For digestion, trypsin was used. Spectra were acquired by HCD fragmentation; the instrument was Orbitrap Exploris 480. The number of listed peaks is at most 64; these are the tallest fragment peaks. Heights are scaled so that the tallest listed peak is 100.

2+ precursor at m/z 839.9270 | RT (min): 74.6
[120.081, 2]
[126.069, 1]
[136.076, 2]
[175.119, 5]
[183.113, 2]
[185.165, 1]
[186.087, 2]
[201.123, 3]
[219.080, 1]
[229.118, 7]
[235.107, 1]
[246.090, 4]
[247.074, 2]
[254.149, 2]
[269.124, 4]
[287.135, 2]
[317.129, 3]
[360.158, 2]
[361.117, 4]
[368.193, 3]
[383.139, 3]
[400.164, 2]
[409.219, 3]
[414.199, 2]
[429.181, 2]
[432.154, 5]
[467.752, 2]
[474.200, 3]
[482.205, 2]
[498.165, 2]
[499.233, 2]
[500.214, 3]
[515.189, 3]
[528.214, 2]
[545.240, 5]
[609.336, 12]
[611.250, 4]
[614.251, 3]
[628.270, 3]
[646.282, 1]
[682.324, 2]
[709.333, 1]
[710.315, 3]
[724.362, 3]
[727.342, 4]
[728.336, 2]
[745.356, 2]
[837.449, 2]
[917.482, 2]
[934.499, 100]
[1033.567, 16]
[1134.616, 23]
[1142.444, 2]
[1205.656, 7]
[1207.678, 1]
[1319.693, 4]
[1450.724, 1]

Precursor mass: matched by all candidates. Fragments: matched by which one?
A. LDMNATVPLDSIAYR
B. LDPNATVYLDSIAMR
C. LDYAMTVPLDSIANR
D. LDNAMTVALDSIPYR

Answer: A
Matched ions (b and y): 18 for A, 3 for B, 3 for C and 11 for D.

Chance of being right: 99%
Marked peaks: 136.08 [imm. Y], 175.12 [y(1)], 186.09 [int(NA)], 201.12 [a(2)], 219.08 [int(DM-CO)], 229.12 [b(2)], 235.11 [int(AY)], 246.09 [int(MN)], 247.07 [int(DM)], 269.12 [int(NAT-H2O)], 287.14 [int(NAT)], 317.13 [int(MNA)], 360.16 [b(3)], 361.12 [int(DMN)], 409.22 [y(3)], 432.15 [int(DMNA)], 467.75 [y(8)²⁺], 474.20 [b(4)], 528.21 [b(5)-NH3], 545.24 [b(5)], 609.34 [y(5)], 628.27 [b(6)-H2O], 646.28 [b(6)], 724.36 [y(6)], 727.34 [b(7)-H2O], 728.34 [b(7)-NH3], 745.36 [b(7)], 837.45 [y(7)], 917.48 [y(8)-NH3], 934.50 [y(8)], 1033.57 [y(9)], 1134.62 [y(10)], 1205.66 [y(11)], 1319.69 [y(12)], 1450.72 [y(13)]